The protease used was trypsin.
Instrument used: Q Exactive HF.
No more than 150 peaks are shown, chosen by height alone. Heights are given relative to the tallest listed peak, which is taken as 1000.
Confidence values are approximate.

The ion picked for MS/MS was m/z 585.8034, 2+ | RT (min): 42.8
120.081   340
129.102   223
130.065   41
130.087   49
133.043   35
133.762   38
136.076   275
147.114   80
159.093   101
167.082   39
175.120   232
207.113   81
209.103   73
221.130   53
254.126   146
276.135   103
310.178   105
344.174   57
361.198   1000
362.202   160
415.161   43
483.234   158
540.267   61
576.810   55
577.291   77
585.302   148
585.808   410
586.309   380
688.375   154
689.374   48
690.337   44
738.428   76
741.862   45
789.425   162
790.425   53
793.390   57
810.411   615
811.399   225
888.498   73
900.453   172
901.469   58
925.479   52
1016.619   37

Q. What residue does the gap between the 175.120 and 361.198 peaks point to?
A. The separation is 186.078, consistent with tryptophan (W) at residue mass 186.079.

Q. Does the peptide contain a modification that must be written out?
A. Nope.

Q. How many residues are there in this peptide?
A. Residues: 9.

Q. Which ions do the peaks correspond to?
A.
m/z 175.12: y1+
m/z 361.20: y2+
m/z 688.38: y5+
m/z 900.45: y7+
m/z 483.23: b4+
m/z 810.41: b7+
m/z 344.17: y2-NH3+
m/z 254.13: b2-NH3+
m/z 793.39: b7-NH3+
m/z 576.81: parent-H2O++
m/z 577.29: parent-NH3++
m/z 585.81: parent++
m/z 540.27: PDLVD internal
m/z 159.09: imm(W)
m/z 362.20: y2+ isotope
m/z 586.31: parent++ isotope
m/z 689.37: y5+ isotope

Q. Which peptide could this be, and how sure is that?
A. {"NRPDLVDWR": "98%"}

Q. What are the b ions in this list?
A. b4 and b7.